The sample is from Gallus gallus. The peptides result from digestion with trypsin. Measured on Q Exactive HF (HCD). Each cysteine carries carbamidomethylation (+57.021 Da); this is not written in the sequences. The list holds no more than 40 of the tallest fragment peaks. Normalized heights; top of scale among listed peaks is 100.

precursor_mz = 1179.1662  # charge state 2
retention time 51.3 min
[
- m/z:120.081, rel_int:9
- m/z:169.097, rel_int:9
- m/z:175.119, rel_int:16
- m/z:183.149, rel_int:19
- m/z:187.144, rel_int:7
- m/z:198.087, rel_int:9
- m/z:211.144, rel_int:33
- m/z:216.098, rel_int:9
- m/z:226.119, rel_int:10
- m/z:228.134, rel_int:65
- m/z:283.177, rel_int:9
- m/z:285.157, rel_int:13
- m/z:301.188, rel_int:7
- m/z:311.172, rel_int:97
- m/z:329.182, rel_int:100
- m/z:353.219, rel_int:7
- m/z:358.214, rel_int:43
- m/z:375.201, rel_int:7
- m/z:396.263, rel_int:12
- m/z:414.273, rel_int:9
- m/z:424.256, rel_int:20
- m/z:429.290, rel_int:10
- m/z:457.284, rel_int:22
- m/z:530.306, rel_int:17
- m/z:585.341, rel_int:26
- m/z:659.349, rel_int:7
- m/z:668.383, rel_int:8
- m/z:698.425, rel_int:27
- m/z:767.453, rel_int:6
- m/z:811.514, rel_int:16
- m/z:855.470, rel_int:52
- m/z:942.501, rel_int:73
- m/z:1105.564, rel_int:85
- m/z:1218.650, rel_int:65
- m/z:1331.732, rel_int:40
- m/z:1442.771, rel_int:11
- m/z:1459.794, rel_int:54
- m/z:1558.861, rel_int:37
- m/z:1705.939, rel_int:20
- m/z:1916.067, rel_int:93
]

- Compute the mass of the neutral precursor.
  2356.318 Da, which is the difference m/z − 1.00728 multiplied by 2.

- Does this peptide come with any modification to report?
  No, there is none to report.

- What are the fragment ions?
  175.119 is y(1) +R; 530.306 is y(4) +NIQ; 659.349 is y(5) +E; 855.470 is y(7) +PV; 942.501 is y(8) +S; 1105.564 is y(9) +Y; 1218.650 is y(10) +L; 1331.732 is y(11) +L; 1459.794 is y(12) +Q; 1558.861 is y(13) +V; 1705.939 is y(14) +F; 1916.067 is y(16) +PL; 228.134 is b(2) +LN; 329.182 is b(3) +T; 1442.771 is y(12)-NH3; 311.172 is b(3)-H2O; 424.256 is b(4)-H2O; 301.188 is a(3); 183.149 is internal-IP-CO; 198.087 is internal-NT-H2O; 211.144 is internal-IP; 216.098 is internal-NT; 358.214 is internal-PLF; 375.201 is internal-FVQ; 457.284 is internal-PLFV; 585.341 is internal-PLFVQ; 698.425 is internal-PLFVQL; 120.081 is Imm-F

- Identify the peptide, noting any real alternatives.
  LNTIPLFVQLLYSPVENIQR [confident, 99%]